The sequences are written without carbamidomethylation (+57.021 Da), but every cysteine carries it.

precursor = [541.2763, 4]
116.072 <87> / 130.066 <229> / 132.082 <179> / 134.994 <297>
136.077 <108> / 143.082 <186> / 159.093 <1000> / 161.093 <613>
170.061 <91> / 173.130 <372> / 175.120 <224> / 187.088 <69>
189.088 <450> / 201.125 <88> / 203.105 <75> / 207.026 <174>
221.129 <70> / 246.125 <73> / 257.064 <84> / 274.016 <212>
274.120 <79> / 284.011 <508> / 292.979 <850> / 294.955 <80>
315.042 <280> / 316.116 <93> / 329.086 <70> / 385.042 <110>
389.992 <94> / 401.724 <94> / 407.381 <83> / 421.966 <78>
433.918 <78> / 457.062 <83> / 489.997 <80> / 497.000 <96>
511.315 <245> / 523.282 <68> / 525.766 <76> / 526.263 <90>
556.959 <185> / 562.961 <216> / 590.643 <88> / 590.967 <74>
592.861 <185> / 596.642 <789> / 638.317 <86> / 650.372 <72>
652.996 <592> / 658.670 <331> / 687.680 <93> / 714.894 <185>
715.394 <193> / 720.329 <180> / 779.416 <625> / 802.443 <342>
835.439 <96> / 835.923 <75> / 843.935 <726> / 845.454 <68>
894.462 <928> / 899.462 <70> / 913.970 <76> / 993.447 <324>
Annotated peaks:
- 136.077: imm Y
- 159.093: imm W
- 161.093: a2
- 175.120: y1
- 189.088: b2
- 246.125: int. SW-CO
- 274.120: int. SW
- 401.724: y6++
- 433.918: y10+++
- 511.315: y4
- 562.961: y13+++
- 592.861: y9++
- 596.642: y14+++
- 650.372: y10++
- 658.670: y15+++
- 687.680: y16+++
- 714.894: y11++
- 715.394: y11++ 13C
- 779.416: y12++
- 802.443: y6
- 843.935: y13++
- 894.462: y14++
Suggested sequence: TSWTEEEDRIIYQAHKR, probability 99%
PTMs: none
Calculated monoisotopic mass: 2161.0552 Da
Bonds covered: 11 of 16
From protein: Transcriptional activator Myb (MYB, P10242)
Position in protein: 145-161
Precursor neutral mass: 2161.076 Da

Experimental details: This sample is of Homo sapiens origin. The proteins had been digested by trypsin. Fragmentation type: HCD.